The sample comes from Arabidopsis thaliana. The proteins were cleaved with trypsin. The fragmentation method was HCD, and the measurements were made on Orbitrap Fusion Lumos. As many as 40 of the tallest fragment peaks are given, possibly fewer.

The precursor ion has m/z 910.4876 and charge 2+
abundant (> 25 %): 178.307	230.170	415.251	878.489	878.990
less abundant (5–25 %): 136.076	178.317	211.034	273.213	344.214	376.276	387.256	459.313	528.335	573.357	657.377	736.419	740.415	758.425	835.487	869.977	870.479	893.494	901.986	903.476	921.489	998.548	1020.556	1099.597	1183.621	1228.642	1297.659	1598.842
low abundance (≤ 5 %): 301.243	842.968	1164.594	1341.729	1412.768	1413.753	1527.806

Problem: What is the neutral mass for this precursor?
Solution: Computed: 1818.961 Da. Method: (m/z − 1.00728) × 2.

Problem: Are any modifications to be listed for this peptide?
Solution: Yes, this peptide carries a TMT 6/10/11-plex tag on the N-terminus, oxidation on M10 and a TMT 6/10/11-plex tag on K11.

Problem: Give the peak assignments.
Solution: 376.276 [y1]; 344.214 [b1]; 415.251 [b2]; 528.335 [b3]; 657.377 [b4]; 758.425 [b5]; 921.489 [b6]; 1020.556 [b7]; 1183.621 [b8]; 1297.659 [b9]; 459.313 [y2-CH4SO]; 573.357 [y3-CH4SO]; 736.419 [y4-CH4SO]; 835.487 [y5-CH4SO]; 998.548 [y6-CH4SO]; 1099.597 [y7-CH4SO]; 1228.642 [y8-CH4SO]; 1341.729 [y9-CH4SO]; 1412.768 [y10-CH4SO]; 740.415 [b5-H2O]; 903.476 [b6-H2O]; 387.256 [a2]; 893.494 [a6]; 878.489 [p-CH4SO++]; 136.076 [immonium Y]; 230.170 [whole tag]; 878.990 [p-CH4SO++ M+1]

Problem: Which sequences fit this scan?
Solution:
1. (+229.16)-NALETYVYNM(+15.99)K(+229.16) (confident, 99%)

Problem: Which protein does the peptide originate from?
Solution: Heat shock 70 kDa protein BIP1 (BIP1, Q9LKR3), residues 571 to 581; number of other genes with the same peptide: 4.

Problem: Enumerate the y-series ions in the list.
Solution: y1.